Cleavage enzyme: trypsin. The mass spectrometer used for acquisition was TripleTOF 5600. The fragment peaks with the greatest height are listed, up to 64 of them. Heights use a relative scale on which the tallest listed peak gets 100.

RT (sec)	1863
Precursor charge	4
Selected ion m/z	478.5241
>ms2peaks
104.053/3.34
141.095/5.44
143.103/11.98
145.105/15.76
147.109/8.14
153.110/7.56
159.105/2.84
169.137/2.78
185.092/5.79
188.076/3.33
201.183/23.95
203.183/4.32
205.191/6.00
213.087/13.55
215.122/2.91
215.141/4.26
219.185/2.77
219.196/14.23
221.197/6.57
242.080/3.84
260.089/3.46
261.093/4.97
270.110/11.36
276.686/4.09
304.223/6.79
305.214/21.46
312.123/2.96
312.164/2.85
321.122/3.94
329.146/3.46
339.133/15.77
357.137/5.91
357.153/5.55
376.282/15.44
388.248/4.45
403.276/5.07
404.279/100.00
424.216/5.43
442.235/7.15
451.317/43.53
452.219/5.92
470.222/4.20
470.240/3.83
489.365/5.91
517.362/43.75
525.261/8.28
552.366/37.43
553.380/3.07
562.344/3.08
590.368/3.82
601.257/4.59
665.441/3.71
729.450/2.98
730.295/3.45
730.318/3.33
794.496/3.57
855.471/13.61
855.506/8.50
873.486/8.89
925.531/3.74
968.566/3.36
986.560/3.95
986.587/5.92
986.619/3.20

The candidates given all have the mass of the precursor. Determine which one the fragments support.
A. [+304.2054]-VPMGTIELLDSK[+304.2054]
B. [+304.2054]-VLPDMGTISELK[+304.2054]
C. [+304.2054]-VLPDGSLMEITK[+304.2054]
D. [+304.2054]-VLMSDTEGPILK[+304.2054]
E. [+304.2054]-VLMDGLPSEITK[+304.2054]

Best fit: C
Number of matched b and y ions: 2 for A, 4 for B, 11 for C, 3 for D and 7 for E.

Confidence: 0.99
Peak identities:
ion	m/z
imm M	104.053
int(PD-CO)	185.092
int(PD)	213.087
int(DGS)	260.089
int(PDG)	270.110
y2²⁺	276.686
tag ion	305.214
int(PDGS)	357.137
a1	376.282
b1	404.279
y1	451.317
int(PDGSL)	470.222
a2	489.365
b2	517.362
y2	552.366
y3	665.441
b4	729.450
y4	794.496
b6-H2O	855.471
b6	873.486
y5	925.531
b7-H2O	968.566
b7	986.587